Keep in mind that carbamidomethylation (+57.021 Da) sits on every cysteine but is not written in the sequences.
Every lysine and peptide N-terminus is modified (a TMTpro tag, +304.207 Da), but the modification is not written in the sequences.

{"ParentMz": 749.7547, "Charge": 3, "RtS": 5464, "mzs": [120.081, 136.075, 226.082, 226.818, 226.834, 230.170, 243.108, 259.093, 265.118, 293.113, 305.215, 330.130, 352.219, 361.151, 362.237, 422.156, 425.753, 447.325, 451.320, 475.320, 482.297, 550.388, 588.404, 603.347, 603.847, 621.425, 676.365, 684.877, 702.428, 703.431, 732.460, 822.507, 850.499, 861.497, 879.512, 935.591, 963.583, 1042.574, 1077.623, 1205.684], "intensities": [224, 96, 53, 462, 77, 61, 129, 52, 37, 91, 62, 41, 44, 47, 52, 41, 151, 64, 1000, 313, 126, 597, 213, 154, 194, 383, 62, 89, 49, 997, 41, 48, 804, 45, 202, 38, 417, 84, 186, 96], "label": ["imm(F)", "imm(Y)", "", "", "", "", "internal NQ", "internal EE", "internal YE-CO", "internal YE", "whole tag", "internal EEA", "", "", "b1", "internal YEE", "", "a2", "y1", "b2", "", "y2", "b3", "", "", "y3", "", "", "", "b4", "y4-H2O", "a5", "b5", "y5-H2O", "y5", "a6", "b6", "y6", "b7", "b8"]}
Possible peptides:
1. GIIDFLNQYEEAVK (prob. 0.99)
PTMs: only the fixed ones
Chemical formula: C91[13C]14H165N19[15N]4O30
Calculated monoisotopic mass: 2246.2444 Da
Precursor mass error: -0.9 ppm
Bonds covered: 12 of 13
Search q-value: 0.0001
Measured neutral mass: 2246.242 Da
Order taken from the database: none

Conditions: Proteins were subjected to digestion with trypsin. Acquired on Orbitrap Fusion Lumos.